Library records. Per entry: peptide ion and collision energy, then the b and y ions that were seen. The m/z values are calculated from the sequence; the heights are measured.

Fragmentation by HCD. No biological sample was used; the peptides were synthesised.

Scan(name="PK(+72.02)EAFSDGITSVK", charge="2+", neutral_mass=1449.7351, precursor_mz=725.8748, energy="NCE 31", peaks=[(147.11,0.679,"y1+"),(246.18,0.263,"y2+"),(298.18,1.000,"b2+"),(333.21,0.201,"y3+"),(427.22,0.668,"b3+"),(434.26,0.322,"y4+"),(452.71,0.051,"b8++"),(498.26,0.518,"b4+"),(509.25,0.034,"b9++"),(547.34,0.005,"y5+"),(559.77,0.273,"b10++"),(603.29,0.007,"b11++"),(604.37,0.279,"y6+"),(645.32,0.145,"b5+"),(677.35,0.045,"y12++"),(719.39,0.159,"y7+"),(732.36,0.068,"b6+"),(806.43,0.406,"y8+"),(847.38,0.087,"b7+"),(904.40,0.288,"b8+"),(953.49,0.414,"y9+"),(1017.49,0.080,"b9+"),(1024.53,0.410,"y10+"),(1153.57,0.717,"y11+"),(1304.64,0.015,"b12+"),(1353.69,0.205,"y12+")])

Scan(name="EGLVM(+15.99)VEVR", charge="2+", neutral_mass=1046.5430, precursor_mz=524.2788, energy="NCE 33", peaks=[(175.12,0.167,"y1+"),(187.07,0.299,"b2+"),(274.19,0.347,"y2+"),(300.16,0.185,"b3+"),(325.17,0.050,"y5++"),(374.70,0.132,"y6++"),(399.22,0.013,"b4+"),(403.23,0.302,"y3+"),(431.25,0.011,"y7++"),(502.30,0.595,"y4+"),(546.26,0.008,"b5+"),(645.33,0.002,"b6+"),(649.33,1.000,"y5+"),(748.40,0.409,"y6+"),(774.37,0.002,"b7+"),(861.49,0.047,"y7+"),(873.44,0.006,"b8+"),(918.51,0.034,"y8+")])

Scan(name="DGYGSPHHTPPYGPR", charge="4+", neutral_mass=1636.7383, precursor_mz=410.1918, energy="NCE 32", peaks=[(136.59,0.043,"y2++"),(165.10,0.050,"y3++"),(173.06,0.231,"b2+"),(175.12,0.794,"y1+"),(246.63,0.009,"y4++"),(272.17,0.260,"y2+"),(295.16,0.258,"y5++"),(329.19,1.000,"y3+"),(343.68,0.500,"y6++"),(354.51,0.023,"y9+++"),(394.21,0.111,"y7++"),(415.88,0.023,"y11+++"),(426.18,0.038,"b8++"),(434.88,0.026,"y12+++"),(476.70,0.134,"b9++"),(480.17,0.034,"b5+"),(489.24,0.132,"y13+++"),(492.26,0.589,"y4+"),(525.23,0.004,"b10++"),(531.27,0.103,"y9++"),(573.75,0.007,"b11++"),(579.79,0.151,"y10++"),(589.31,0.636,"y5+"),(623.31,0.046,"y11++"),(651.82,0.135,"y12++"),(683.79,0.009,"b13++"),(686.36,0.275,"y6+"),(787.41,0.069,"y7+"),(851.34,0.012,"b8+"),(924.47,0.090,"y8+")])

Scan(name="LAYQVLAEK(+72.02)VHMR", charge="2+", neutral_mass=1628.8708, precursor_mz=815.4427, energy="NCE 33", peaks=[(175.12,0.422,"y1+"),(185.13,0.190,"b2+"),(306.16,0.085,"y2+"),(348.19,0.129,"b3+"),(443.22,0.199,"y3+"),(476.25,0.115,"b4+"),(542.29,0.088,"y4+"),(575.32,0.082,"b5+"),(742.40,0.180,"y5+"),(871.45,0.337,"y6+"),(942.48,0.815,"y7+"),(1055.57,1.000,"y8+"),(1154.64,0.638,"y9+"),(1282.69,0.198,"y10+"),(1445.76,0.054,"y11+")])

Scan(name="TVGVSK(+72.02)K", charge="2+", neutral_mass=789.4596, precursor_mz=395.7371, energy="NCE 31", peaks=[(147.11,0.144,"y1+"),(201.12,0.025,"b2+"),(258.14,0.074,"b3+"),(267.17,0.022,"y4++"),(345.21,0.003,"y6++"),(347.23,0.099,"y2+"),(357.21,0.018,"b4+"),(434.26,0.557,"y3+"),(444.25,0.012,"b5+"),(533.33,1.000,"y4+"),(590.35,0.001,"y5+"),(644.36,0.008,"b6+"),(689.42,0.001,"y6+")])

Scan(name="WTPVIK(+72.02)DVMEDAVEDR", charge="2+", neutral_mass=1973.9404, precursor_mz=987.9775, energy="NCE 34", peaks=[(175.12,0.386,"y1+"),(288.13,0.154,"b2+"),(290.15,0.209,"y2+"),(419.19,0.126,"y3+"),(484.26,0.056,"b4+"),(518.26,0.084,"y4+"),(589.29,0.501,"y5+"),(597.34,0.026,"b5+"),(689.81,0.042,"y11++"),(704.32,0.207,"y6+"),(746.35,0.057,"y12++"),(797.46,0.025,"b6+"),(833.36,0.256,"y7+"),(844.41,0.179,"y14++"),(894.94,0.024,"y15++"),(964.40,0.588,"y8+"),(1063.47,0.514,"y9+"),(1178.50,0.993,"y10+"),(1378.62,1.000,"y11+"),(1491.70,0.643,"y12+"),(1590.77,0.140,"y13+"),(1687.82,0.331,"y14+")])

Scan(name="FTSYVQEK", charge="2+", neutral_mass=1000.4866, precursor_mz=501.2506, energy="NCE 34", peaks=[(147.11,0.115,"y1+"),(249.12,0.229,"b2+"),(276.16,0.201,"y2+"),(377.19,0.014,"y6++"),(404.21,0.302,"y3+"),(503.28,0.420,"y4+"),(666.35,0.259,"y5+"),(753.38,1.000,"y6+"),(854.43,0.457,"y7+")])

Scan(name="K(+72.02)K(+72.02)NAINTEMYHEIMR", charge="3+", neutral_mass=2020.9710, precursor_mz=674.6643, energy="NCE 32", peaks=[(175.12,0.940,"y1+"),(201.12,0.798,"b2++"),(258.14,0.178,"b3++"),(306.16,0.470,"y2+"),(343.18,0.657,"y5++"),(350.21,0.028,"b5++"),(401.24,1.000,"b2+"),(419.24,0.462,"y3+"),(424.71,0.074,"y6++"),(457.75,0.102,"b7++"),(490.23,0.094,"y7++"),(515.28,0.609,"b3+"),(548.29,0.752,"y4+"),(554.75,0.049,"y8++"),(586.32,0.697,"b4+"),(605.27,0.229,"y9++"),(662.29,0.413,"y10++"),(669.32,0.101,"b10++"),(685.35,0.912,"y5+"),(699.40,0.410,"b5+"),(718.84,0.421,"y11++"),(737.85,0.129,"b11++"),(754.36,0.231,"y12++"),(802.37,0.166,"b12++"),(811.38,0.631,"y13++"),(848.41,0.697,"y6+"),(911.43,0.202,"y14++"),(979.45,0.802,"y7+"),(1043.54,0.138,"b8+"),(1108.49,0.433,"y8+"),(1174.58,0.031,"b9+"),(1209.54,0.331,"y9+"),(1323.58,0.576,"y10+"),(1436.67,0.118,"y11+"),(1507.70,0.127,"y12+")])

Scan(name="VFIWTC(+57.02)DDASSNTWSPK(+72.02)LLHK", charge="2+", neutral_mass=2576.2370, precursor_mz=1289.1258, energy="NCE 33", peaks=[(147.11,0.031,"y1+"),(247.14,1.000,"b2+"),(284.17,0.209,"y2+"),(360.23,0.315,"b3+"),(397.26,0.157,"y3+"),(510.34,0.101,"y4+"),(546.31,0.112,"b4+"),(710.46,0.051,"y5+"),(807.51,0.693,"y6+"),(894.54,0.283,"y7+"),(1080.62,0.116,"y8+"),(1181.67,0.107,"y9+"),(1295.71,0.070,"y10+"),(1382.74,0.143,"y11+"),(1469.77,0.148,"y12+"),(1540.81,0.061,"y13+"),(1655.84,0.050,"y14+"),(1770.87,0.059,"y15+")])

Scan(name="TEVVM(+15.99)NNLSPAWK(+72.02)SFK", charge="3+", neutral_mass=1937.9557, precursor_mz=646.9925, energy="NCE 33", peaks=[(147.11,1.000,"y1+"),(231.10,0.223,"b2+"),(294.18,0.224,"y2+"),(330.17,0.351,"b3+"),(381.21,0.150,"y3+"),(468.25,0.261,"y7++"),(581.33,0.129,"y4+"),(854.94,0.198,"y14++")])

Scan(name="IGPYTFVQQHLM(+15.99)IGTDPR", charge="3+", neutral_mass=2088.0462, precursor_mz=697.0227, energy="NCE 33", peaks=[(171.11,0.024,"b2+"),(175.12,0.102,"y1+"),(268.17,0.014,"b3+"),(272.17,1.000,"y2+"),(403.20,0.004,"y7++"),(431.23,0.006,"b4+"),(488.25,0.007,"y4+"),(545.27,0.019,"y5+"),(658.35,0.010,"y6+"),(679.34,0.015,"b6+"),(705.86,0.012,"y12++"),(779.40,0.022,"y13++"),(805.39,0.013,"y7+"),(829.92,0.030,"y14++"),(911.45,0.016,"y15++"),(918.47,0.013,"y8+"),(988.49,0.006,"y17++"),(1055.53,0.015,"y9+"),(1171.59,0.013,"b10+")])